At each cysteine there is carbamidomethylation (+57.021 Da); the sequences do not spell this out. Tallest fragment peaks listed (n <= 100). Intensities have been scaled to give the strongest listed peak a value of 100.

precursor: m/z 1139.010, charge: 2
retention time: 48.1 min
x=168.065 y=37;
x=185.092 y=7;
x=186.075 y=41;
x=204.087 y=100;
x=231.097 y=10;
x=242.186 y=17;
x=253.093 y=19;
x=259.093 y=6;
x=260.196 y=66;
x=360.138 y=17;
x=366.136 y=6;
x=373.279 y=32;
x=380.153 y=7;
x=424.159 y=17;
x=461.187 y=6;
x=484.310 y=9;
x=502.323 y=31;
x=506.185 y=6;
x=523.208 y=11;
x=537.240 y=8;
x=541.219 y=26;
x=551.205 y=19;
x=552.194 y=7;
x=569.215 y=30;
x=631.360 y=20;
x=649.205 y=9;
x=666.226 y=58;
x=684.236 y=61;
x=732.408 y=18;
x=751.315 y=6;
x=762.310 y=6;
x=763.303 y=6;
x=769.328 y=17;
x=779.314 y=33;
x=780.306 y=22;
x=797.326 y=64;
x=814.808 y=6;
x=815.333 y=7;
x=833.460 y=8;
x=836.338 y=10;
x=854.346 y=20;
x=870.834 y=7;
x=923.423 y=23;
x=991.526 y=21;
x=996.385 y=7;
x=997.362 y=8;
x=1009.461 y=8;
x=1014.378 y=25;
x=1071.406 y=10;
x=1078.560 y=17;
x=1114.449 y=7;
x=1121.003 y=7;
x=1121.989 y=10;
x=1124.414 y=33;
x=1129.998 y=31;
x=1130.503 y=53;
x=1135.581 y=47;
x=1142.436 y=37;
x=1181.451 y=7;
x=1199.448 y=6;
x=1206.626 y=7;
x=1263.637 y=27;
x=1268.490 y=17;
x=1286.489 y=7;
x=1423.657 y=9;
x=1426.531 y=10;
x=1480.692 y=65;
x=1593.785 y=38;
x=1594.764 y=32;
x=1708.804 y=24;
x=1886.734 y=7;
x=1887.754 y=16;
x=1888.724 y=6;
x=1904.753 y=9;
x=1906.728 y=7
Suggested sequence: EMGNHDLGCGAGSGTTTEEILK [99%]
Mods: only the fixed ones; Calculated mass: 2276.0049 Da; Explained intensity: 77%; Bonds covered: 16 of 21; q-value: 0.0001; Source protein: Alpha-2-macroglobulin bait region domain-containing protein (DPMN_191534, A0A9D4BED0); Order not shown by the fragments: E1-N4, G14-T15, L21-K22
Fragment annotation: 231.10 TE internal; 242.19 y2-H2O; 253.09 HD internal; 259.09 EE internal; 260.20 y2; 360.14 TEE internal; 373.28 y3; 424.16 GNHD internal; 461.19 TTEE internal; 484.31 y4-H2O; 502.32 y4; 541.22 a5; 551.21 b5-H2O; 552.19 b5-NH3; 569.22 b5; 631.36 y5; 666.23 b6-H2O; 684.24 b6; 732.41 y6; 769.33 a7; 779.31 b7-H2O; 780.31 b7-NH3; 797.33 b7; 833.46 y7; 836.34 b8-H2O; 854.35 b8; 923.42 y18++; 991.53 y9; 996.39 b9-H2O; 997.36 b9-NH3; 1014.38 b9; 1071.41 b10; 1078.56 y10; 1124.41 b11-H2O; 1130.00 prec-H2O++; 1130.50 prec-NH3++; 1135.58 y11; 1142.44 b11; 1181.45 b12-H2O; 1199.45 b12; 1206.63 y12; 1263.64 y13; 1268.49 b13-H2O; 1286.49 b13; 1423.66 y14; 1426.53 b15-H2O; 1480.69 y15; 1593.79 y16; 1708.80 y17; 1886.73 b19-H2O; 1904.75 b19

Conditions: Source organism: Dreissena polymorpha. The proteins were cleaved with trypsin. Data acquired on Q Exactive HF.